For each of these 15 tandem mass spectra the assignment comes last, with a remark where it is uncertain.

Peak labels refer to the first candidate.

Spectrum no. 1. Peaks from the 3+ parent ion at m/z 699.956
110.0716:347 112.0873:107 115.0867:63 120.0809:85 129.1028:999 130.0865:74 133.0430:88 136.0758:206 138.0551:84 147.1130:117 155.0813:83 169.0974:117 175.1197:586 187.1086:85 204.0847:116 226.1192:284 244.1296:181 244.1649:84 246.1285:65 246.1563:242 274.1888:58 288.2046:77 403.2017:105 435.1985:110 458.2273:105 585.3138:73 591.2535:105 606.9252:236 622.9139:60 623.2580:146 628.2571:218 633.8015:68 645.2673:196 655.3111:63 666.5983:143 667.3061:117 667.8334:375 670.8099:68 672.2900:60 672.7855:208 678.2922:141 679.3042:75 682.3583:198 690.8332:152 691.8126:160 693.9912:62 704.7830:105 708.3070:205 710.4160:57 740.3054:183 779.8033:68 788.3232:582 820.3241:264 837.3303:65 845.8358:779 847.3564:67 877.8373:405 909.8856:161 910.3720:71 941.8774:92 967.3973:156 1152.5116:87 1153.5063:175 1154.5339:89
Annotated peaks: 112.0873 = immonium R-NH3 | 120.0809 = immonium F | 133.0430 = immonium C(cam) | 136.0758 = immonium Y | 175.1197 = y1 | 187.1086 = a2 | 403.2017 = y6-CH4SO(2+) | 435.1985 = y6(2+) | 458.2273 = b4 | 591.2535 = y9-CH4SO(2+) | 623.2580 = y9(2+) | 628.2571 = y14(3+) | 666.5983 = y15(3+) | 672.7855 = y10-CH4SO(2+) | 678.2922 = p-CH4SO(3+) | 704.7830 = y10(2+) | 708.3070 = y11-CH4SO(2+) | 740.3054 = y11(2+) | 788.3232 = y12-CH4SO(2+) | 820.3241 = y12(2+) | 845.8358 = y13-CH4SO(2+) | 877.8373 = y13(2+) | 909.8856 = y14-CH4SO(2+) | 941.8774 = y14(2+) | 967.3973 = y7-NH3
Peptide candidates:
#1 VDKDC[+57.0215]AYC[+57.0215]TDEM[+15.9949]FRDR with an M+1 precursor 0.99

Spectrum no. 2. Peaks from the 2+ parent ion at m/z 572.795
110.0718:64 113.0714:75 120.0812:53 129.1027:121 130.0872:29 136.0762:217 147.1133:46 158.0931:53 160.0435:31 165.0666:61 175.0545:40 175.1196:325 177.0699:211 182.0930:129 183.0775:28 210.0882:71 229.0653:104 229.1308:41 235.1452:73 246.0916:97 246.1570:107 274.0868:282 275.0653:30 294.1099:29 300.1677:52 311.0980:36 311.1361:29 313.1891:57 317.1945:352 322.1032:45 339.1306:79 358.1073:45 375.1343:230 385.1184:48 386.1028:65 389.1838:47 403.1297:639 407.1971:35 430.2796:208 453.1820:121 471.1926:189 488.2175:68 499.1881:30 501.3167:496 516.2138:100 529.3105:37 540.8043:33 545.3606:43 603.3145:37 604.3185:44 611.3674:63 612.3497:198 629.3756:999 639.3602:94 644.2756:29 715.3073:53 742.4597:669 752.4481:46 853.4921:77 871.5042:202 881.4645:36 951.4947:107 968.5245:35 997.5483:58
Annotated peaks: 158.0931 = y1-NH3 | 160.0435 = b1 | 175.1196 = y1 | 229.1308 = y2-NH3 | 246.0916 = a2 | 246.1570 = y2 | 274.0868 = b2 | 300.1677 = y3-NH3 | 313.1891 = internal IQA | 317.1945 = y3 | 375.1343 = a3 | 385.1184 = b3-H2O | 386.1028 = b3-NH3 | 403.1297 = b3 | 430.2796 = y4 | 488.2175 = a4 | 499.1881 = b4-NH3 | 501.3167 = y5 | 516.2138 = b4 | 612.3497 = y6-NH3 | 629.3756 = y6 | 644.2756 = b5 | 715.3073 = b6 | 742.4597 = y7 | 853.4921 = y8-H2O | 871.5042 = y8 | 968.5245 = y9-NH3
Peptide candidates:
#1 [+27.9949]-MNEIQAIAAR 0.90

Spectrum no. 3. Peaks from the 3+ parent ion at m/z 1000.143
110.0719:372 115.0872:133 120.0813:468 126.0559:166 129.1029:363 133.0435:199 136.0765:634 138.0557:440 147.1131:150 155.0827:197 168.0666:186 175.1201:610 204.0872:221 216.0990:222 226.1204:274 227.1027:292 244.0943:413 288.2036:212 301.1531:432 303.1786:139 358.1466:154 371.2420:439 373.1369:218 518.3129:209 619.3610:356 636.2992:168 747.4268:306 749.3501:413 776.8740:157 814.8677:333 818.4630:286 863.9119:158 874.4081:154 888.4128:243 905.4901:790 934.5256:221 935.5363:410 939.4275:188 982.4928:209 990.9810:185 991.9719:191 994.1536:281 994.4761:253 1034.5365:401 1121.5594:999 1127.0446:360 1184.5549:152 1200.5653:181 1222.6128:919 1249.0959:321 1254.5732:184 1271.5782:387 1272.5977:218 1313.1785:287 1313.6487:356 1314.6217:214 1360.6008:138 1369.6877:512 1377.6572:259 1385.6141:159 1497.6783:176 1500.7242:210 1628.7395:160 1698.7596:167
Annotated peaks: 120.0813 = immonium F | 175.1201 = y1 | 216.0990 = a2 | 227.1027 = internal PE | 244.0943 = b2 | 301.1531 = internal AQT | 358.1466 = internal PEM | 371.2420 = y3 | 373.1369 = b3 | 518.3129 = y4 | 619.3610 = y5 | 636.2992 = b11(2+) | 747.4268 = y6 | 749.3501 = b13(2+) | 814.8677 = b14(2+) | 818.4630 = y7 | 863.9119 = y15(2+) | 888.4128 = b15(2+) | 905.4901 = y8 | 1034.5365 = y9 | 1121.5594 = y10 | 1127.0446 = y20(2+) | 1184.5549 = y21(2+) | 1200.5653 = b10 | 1222.6128 = y11 | 1249.0959 = y22(2+) | 1254.5732 = b11-NH3 | 1271.5782 = b11 | 1369.6877 = y12 | 1377.6572 = y24(2+) | 1497.6783 = b13 | 1500.7242 = y13 | 1628.7395 = b14
Peptide candidates:
#1 NEEKEDLRGEAPEMFTSESAQTFPVR with an M+1 precursor 0.99

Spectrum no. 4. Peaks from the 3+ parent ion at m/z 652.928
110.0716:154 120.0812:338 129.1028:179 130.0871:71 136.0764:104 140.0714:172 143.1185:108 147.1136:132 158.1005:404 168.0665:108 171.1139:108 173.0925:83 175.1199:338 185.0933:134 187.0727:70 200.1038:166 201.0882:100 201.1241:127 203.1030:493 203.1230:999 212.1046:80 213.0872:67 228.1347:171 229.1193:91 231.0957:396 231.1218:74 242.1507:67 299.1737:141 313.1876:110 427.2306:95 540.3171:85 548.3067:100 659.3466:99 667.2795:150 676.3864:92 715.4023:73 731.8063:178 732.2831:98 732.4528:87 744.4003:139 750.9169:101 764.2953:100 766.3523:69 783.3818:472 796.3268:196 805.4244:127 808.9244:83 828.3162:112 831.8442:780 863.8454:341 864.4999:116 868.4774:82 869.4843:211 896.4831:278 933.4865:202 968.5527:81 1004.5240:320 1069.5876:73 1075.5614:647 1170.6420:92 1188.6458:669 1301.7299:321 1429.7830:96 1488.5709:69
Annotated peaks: -
Peptide candidates: unassigned

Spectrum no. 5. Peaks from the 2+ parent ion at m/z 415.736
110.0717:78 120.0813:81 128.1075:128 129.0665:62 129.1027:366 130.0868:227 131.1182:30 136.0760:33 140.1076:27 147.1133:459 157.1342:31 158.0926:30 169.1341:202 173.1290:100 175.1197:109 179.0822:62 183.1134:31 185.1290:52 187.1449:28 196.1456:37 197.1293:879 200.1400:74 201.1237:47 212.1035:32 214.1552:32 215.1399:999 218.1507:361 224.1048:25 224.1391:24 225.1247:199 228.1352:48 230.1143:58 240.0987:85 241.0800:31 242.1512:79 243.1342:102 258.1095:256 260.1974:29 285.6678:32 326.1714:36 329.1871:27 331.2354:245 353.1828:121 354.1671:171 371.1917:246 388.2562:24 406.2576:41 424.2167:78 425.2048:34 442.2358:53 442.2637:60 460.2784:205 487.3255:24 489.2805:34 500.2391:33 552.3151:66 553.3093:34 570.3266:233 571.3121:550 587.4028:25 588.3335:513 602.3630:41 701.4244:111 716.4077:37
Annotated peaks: 129.1027 = y1-H2O | 130.0868 = y1-NH3 | 147.1133 = y1 | 157.1342 = internal LA-CO | 185.1290 = internal LA | 200.1400 = y2-H2O | 201.1237 = y2-NH3 | 214.1552 = internal LQ-CO | 215.1399 = a2 | 218.1507 = y2 | 225.1247 = b2-H2O | 230.1143 = internal QE-CO | 240.0987 = internal QE-H2O | 242.1512 = internal LQ | 243.1342 = b2 | 258.1095 = internal QE | 285.6678 = y5-H2O(2+) | 331.2354 = y3 | 353.1828 = b3-H2O | 354.1671 = b3-NH3 | 371.1917 = b3 | 442.2637 = y4-H2O | 460.2784 = y4 | 500.2391 = b4 | 570.3266 = y5-H2O | 571.3121 = y5-NH3 | 588.3335 = y5 | 701.4244 = y6
Peptide candidates:
#1 [+42.0106]-SLQELAK 0.90

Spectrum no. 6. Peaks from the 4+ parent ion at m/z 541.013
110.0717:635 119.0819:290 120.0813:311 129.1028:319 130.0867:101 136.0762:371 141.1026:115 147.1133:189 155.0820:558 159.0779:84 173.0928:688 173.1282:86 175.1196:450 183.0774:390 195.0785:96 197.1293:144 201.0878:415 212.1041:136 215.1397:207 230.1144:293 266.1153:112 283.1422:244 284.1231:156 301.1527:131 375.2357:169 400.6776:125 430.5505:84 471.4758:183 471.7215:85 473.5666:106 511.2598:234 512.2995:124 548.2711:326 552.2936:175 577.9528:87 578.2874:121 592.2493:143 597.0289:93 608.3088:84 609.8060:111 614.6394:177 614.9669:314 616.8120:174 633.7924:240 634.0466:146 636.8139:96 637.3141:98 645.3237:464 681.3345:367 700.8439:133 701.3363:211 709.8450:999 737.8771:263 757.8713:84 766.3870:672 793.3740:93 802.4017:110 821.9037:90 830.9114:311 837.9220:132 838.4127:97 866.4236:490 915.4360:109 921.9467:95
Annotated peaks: 110.0717 = immonium H | 136.0762 = immonium Y | 173.0928 = a2 | 175.1196 = y1 | 183.0774 = b2-H2O | 201.0878 = b2 | 212.1041 = internal TQ-H2O | 230.1144 = internal TQ | 283.1422 = internal ATQ-H2O | 284.1231 = b3-H2O | 301.1527 = internal ATQ | 375.2357 = y3 | 430.5505 = y10(3+) | 473.5666 = y11(3+) | 511.2598 = y12(3+) | 552.2936 = y8(2+) | 577.9528 = y14(3+) | 578.2874 = y14(3+) isotope | 609.8060 = y9(2+) | 636.8139 = y10-NH3(2+) | 637.3141 = y10-NH3(2+) isotope | 645.3237 = y10(2+) | 700.8439 = y11-H2O(2+) | 701.3363 = y11-NH3(2+) | 709.8450 = y11(2+) | 757.8713 = y12-NH3(2+) | 766.3870 = y12(2+) | 821.9037 = y13-H2O(2+) | 830.9114 = y13(2+) | 866.4236 = y14(2+) | 921.9467 = y15-NH3(2+)
Peptide candidates:
#1 EATQAEIEADRSYQH[+57.0215]SLR 0.50
#2 EATQAEIEAD[+57.0215]RSYQHSLR 0.10
#3 other 0.40
Localization is not certain.

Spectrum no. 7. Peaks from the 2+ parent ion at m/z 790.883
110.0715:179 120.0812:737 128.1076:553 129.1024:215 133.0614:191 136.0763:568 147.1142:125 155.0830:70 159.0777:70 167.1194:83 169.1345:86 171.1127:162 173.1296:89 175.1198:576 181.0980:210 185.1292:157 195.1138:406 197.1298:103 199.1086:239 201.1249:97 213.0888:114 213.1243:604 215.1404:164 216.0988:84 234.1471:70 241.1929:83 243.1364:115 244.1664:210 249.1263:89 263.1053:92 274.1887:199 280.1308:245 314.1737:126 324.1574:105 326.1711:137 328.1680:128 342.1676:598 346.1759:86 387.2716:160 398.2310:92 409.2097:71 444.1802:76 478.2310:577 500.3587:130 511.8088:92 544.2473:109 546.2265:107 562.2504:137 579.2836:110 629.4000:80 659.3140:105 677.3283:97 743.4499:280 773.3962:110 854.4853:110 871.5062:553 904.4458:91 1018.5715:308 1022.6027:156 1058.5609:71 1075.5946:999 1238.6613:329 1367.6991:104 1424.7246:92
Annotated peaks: 120.0812 = immonium F | 133.0614 = y1 | 215.1404 = a2 | 243.1364 = b2 | 263.1053 = y2-NH3 | 280.1308 = y2 | 326.1711 = b3-CH4SO | 328.1680 = internal PTF-H2O | 346.1759 = internal PTF | 478.2310 = y4 | 546.2265 = b5-H2O | 562.2504 = y5-NH3 | 579.2836 = y5 | 659.3140 = b6-H2O | 677.3283 = b6 | 904.4458 = y8
Peptide candidates:
#1 LEM[+15.9949]SSLPDLTPTFN 0.85
#2 other 0.15
Peptide ends: one end was not made by the enzyme

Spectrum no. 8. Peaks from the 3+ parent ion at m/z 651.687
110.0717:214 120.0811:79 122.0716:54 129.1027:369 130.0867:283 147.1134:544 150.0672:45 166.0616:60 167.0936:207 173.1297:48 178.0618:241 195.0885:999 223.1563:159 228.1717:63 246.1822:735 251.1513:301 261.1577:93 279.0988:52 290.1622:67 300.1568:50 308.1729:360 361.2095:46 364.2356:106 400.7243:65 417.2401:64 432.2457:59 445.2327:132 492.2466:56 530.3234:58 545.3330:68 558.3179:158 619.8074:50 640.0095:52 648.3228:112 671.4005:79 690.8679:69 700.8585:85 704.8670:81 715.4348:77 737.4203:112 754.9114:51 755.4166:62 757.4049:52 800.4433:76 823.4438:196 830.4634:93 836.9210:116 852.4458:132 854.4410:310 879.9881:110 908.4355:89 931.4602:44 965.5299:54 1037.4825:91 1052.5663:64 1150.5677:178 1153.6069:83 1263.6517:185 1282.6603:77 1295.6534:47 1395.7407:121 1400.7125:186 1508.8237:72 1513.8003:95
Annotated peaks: 110.0717 = immonium H | 129.1027 = y1-H2O | 130.0867 = y1-NH3 | 147.1134 = y1 | 167.0936 = a2 | 195.0885 = b2 | 223.1563 = internal HL-CO | 228.1717 = y2-H2O | 246.1822 = y2 | 251.1513 = internal HL | 290.1622 = b3-H2O | 300.1568 = internal LAD | 308.1729 = b3 | 361.2095 = y3 | 364.2356 = internal LHL | 400.7243 = b7(2+) | 417.2401 = a4 | 432.2457 = y4 | 445.2327 = b4 | 530.3234 = a5 | 545.3330 = y5 | 558.3179 = b5 | 619.8074 = b11(2+) | 648.3228 = b12(2+) | 671.4005 = b6 | 704.8670 = b13(2+) | 715.4348 = y7 | 754.9114 = y14(2+) | 755.4166 = y14(2+) isotope | 800.4433 = b7 | 823.4438 = y15(2+) | 852.4458 = y8 | 854.4410 = b16(2+) | 879.9881 = y16(2+) | 965.5299 = y9 | 1052.5663 = y10 | 1153.6069 = y11 | 1282.6603 = y12 | 1395.7407 = y13 | 1508.8237 = y14
Peptide candidates:
#1 GHLHLLETSIDGILADVK, carrying a sodium ion in place of a proton (+21.982 Da) at an undetermined site 0.90

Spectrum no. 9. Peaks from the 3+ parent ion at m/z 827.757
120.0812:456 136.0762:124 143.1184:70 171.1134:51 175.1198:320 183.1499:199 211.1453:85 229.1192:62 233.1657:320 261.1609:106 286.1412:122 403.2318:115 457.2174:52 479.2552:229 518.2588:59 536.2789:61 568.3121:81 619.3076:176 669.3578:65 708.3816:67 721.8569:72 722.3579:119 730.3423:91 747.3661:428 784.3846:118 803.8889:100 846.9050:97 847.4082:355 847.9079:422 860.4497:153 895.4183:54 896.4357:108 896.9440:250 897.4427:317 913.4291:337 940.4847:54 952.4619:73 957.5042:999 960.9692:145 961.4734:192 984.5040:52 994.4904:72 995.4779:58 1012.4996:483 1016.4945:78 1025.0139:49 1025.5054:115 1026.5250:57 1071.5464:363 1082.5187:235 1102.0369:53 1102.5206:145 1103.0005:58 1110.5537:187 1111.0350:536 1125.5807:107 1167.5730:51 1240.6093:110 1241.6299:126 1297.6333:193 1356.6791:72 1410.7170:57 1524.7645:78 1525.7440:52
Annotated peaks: 143.1184 = internal GL-CO | 171.1134 = internal GL | 175.1198 = y1 | 183.1499 = internal PI-CO | 211.1453 = internal PI | 229.1192 = internal DI | 286.1412 = internal LDG | 403.2318 = y3 | 457.2174 = b8(2+) | 479.2552 = y8(2+) | 518.2588 = y4 | 536.2789 = y9(2+) | 568.3121 = b5 | 619.3076 = y5 | 669.3578 = b6 | 730.3423 = y6-NH3 | 747.3661 = y6 | 784.3846 = b7 | 860.4497 = y7 | 895.4183 = b8-H2O | 913.4291 = b8 | 940.4847 = y8-NH3 | 957.5042 = y8 | 984.5040 = a9 | 994.4904 = b9-H2O | 995.4779 = b9-NH3 | 1012.4996 = b9 | 1071.5464 = y9 | 1125.5807 = b10 | 1240.6093 = b11 | 1297.6333 = b12 | 1356.6791 = y12 | 1410.7170 = b13 | 1524.7645 = b14
Peptide candidates:
#1 [+26.0157]-KANDITDEVLDGLNPIQTDVER 0.40
#2 other 0.60

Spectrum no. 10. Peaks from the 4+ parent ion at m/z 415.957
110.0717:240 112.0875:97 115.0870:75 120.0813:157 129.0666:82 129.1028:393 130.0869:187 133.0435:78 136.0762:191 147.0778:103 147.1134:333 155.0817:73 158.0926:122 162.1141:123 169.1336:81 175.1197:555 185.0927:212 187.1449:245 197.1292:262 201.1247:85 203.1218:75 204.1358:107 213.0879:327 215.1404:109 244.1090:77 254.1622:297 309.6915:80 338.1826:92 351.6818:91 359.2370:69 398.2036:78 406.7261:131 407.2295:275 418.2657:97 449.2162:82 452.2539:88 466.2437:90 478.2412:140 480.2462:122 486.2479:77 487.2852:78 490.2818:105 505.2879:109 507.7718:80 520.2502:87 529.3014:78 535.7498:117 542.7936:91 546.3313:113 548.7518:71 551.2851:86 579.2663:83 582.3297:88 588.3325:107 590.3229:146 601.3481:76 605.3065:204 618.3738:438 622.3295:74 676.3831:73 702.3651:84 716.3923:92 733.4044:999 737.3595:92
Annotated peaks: 110.0717 = immonium H | 112.0875 = immonium R-NH3 | 133.0435 = immonium C(cam) | 136.0762 = immonium Y | 158.0926 = y1-NH3 | 175.1197 = y1 | 254.1622 = b2 | 338.1826 = y2 | 449.2162 = y3-NH3 | 466.2437 = y3 | 520.2502 = b8(2+) | 548.7518 = b9(2+) | 605.3065 = y5-NH3 | 622.3295 = y5 | 737.3595 = y6
Peptide candidates:
#1 RPPLC[+57.0215]YHN[+0.9840]GVQYR 0.98

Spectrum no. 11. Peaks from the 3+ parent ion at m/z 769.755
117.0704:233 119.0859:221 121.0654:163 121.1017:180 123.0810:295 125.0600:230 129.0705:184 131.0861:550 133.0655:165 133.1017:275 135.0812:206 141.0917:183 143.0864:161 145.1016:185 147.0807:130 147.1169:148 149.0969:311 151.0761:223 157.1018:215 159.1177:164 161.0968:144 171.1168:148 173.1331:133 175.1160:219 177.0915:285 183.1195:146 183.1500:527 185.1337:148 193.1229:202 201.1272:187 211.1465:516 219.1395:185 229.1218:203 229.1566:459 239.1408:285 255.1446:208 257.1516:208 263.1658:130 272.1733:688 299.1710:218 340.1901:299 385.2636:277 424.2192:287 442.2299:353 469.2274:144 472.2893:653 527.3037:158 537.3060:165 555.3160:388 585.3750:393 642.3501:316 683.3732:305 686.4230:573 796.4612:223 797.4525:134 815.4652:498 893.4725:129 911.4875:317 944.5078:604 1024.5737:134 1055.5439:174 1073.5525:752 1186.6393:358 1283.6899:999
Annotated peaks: 183.1500 = internal LP-CO | 211.1465 = internal LP | 229.1566 = a2 | 239.1408 = b2-H2O | 255.1446 = y2-NH3 | 257.1516 = b2 | 272.1733 = y2 | 299.1710 = internal LQG | 340.1901 = internal PLE | 424.2192 = b4-H2O | 442.2299 = b4 | 472.2893 = y4 | 537.3060 = b5-H2O | 555.3160 = b5 | 585.3750 = y5 | 642.3501 = y11(2+) | 683.3732 = b6 | 686.4230 = y6 | 796.4612 = b7 | 797.4525 = y7-H2O | 815.4652 = y7 | 893.4725 = b8-H2O | 911.4875 = b8 | 944.5078 = y8 | 1024.5737 = b9 | 1055.5439 = y9-H2O | 1073.5525 = y9 | 1186.6393 = y10 | 1283.6899 = y11
Peptide candidates:
#1 [+42.0106]-TLQGLQLDLPLEEETLSLPR 0.80
#2 other 0.20

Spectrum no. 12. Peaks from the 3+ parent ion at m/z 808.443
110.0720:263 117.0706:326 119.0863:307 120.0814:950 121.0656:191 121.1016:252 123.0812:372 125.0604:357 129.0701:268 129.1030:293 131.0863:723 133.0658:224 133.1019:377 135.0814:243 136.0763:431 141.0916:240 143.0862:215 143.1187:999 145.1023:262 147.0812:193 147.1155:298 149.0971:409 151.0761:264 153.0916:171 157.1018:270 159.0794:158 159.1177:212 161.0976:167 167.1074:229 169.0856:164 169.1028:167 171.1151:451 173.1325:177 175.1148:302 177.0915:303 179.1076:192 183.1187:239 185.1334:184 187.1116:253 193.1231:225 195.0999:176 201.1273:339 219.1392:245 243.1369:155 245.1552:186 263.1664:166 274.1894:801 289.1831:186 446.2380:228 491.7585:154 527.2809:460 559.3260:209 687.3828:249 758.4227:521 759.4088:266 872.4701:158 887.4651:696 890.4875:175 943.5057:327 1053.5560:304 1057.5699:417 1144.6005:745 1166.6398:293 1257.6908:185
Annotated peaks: 110.0720 = immonium H | 120.0814 = immonium F | 274.1894 = y2 | 446.2380 = y4 | 491.7585 = b9(2+) | 527.2809 = b10(2+) | 559.3260 = y5 | 687.3828 = y6 | 758.4227 = y7 | 887.4651 = y8 | 1053.5560 = b10 | 1057.5699 = y10 | 1144.6005 = y11 | 1166.6398 = b11 | 1257.6908 = y12
Peptide candidates:
#1 FGAQLAH[+15.9949]IQALISGIEAQLGDVR 0.65
#2 other 0.35

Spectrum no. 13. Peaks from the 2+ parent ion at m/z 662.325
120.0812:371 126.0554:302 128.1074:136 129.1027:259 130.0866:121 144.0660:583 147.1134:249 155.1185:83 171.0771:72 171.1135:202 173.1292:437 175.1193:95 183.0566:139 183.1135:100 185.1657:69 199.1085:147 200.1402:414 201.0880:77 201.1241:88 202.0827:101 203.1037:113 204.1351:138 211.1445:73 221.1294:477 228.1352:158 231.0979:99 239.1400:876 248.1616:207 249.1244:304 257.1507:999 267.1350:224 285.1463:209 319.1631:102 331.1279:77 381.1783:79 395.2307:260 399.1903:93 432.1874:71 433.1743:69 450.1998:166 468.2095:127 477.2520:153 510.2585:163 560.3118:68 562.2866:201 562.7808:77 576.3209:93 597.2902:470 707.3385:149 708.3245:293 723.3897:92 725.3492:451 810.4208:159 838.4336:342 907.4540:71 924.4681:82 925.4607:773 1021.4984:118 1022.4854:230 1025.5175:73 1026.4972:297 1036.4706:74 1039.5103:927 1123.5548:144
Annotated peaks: 120.0812 = immonium F | 129.1027 = y1-H2O | 130.0866 = y1-NH3 | 144.0660 = a1 | 147.1134 = y1 | 173.1292 = internal SL-CO | 183.1135 = internal SL-H2O | 200.1402 = internal IN-CO | 201.1241 = internal SL | 202.0827 = internal NS | 221.1294 = internal FT-CO | 228.1352 = internal IN | 248.1616 = y2 | 249.1244 = internal FT | 257.1507 = a2 | 267.1350 = b2-H2O | 285.1463 = b2 | 331.1279 = internal QSD | 381.1783 = b3-H2O | 395.2307 = y3 | 399.1903 = b3 | 468.2095 = b4-H2O | 510.2585 = y4 | 597.2902 = y5 | 707.3385 = y6-H2O | 708.3245 = y6-NH3 | 725.3492 = y6 | 838.4336 = y7 | 907.4540 = y8-H2O | 925.4607 = y8 | 1021.4984 = y9-H2O | 1022.4854 = y9-NH3 | 1039.5103 = y9
Peptide candidates:
#1 [+42.0106]-EINSLQSDFTK 0.55
#2 other 0.45

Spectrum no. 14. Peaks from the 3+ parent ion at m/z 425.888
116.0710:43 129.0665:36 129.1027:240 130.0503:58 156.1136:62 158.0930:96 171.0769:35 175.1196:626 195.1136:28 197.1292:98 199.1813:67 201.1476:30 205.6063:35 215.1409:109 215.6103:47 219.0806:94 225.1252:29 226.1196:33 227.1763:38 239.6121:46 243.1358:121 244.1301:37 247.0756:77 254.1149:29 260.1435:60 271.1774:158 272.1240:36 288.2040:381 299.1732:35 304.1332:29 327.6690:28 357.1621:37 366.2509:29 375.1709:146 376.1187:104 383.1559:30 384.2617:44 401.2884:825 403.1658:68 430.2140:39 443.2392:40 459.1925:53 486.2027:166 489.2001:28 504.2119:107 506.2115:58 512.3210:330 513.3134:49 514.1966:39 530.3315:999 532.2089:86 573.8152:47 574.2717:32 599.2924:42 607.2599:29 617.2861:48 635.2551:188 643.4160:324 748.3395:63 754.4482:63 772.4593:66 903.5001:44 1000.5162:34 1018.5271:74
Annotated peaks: -
Peptide candidates: unidentified

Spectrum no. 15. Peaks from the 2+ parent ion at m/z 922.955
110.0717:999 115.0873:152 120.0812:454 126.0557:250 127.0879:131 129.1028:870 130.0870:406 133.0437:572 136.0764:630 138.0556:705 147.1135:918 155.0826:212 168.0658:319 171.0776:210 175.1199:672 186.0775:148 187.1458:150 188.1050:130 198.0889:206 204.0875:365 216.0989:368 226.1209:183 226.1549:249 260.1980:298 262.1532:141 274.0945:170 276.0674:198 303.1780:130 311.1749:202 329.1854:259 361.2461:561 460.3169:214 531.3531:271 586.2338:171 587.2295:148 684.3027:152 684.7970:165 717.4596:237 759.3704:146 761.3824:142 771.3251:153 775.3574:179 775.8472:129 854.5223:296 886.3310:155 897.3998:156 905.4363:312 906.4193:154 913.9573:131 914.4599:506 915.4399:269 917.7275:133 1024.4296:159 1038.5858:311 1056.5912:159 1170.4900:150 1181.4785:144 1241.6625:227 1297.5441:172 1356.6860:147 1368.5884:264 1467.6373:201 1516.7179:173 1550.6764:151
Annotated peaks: 110.0717 = immonium H | 129.1028 = y1-H2O | 130.0870 = y1-NH3 | 133.0437 = immonium C(cam) | 147.1135 = y1 | 188.1050 = a2 | 198.0889 = b2-H2O | 216.0989 = b2 | 260.1980 = y2 | 276.0674 = internal C[+57.0215]D | 311.1749 = b3-H2O | 329.1854 = b3 | 361.2461 = y3 | 460.3169 = y4 | 531.3531 = y5 | 586.2338 = b5-H2O | 684.3027 = b12-H2O(2+) | 684.7970 = b12-NH3(2+) | 717.4596 = y7 | 854.5223 = y8 | 913.9573 = p-H2O(2+) | 1038.5858 = y9-H2O | 1056.5912 = y9 | 1241.6625 = y11 | 1297.5441 = b11-NH3 | 1356.6860 = y12 | 1368.5884 = b12-NH3 | 1467.6373 = b13-NH3 | 1516.7179 = y13
Peptide candidates:
#1 QSLC[+57.0215]DGQW[+15.9949]HSVAVTIK 0.90

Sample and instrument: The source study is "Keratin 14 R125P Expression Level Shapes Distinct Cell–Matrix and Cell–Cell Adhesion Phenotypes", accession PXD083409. The specimen is from Homo sapiens. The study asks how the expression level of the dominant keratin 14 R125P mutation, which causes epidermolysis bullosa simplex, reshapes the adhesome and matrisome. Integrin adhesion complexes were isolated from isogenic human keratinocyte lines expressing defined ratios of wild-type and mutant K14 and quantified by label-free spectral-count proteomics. Protease used: trypsin. Spectra were acquired on Q Exactive HF.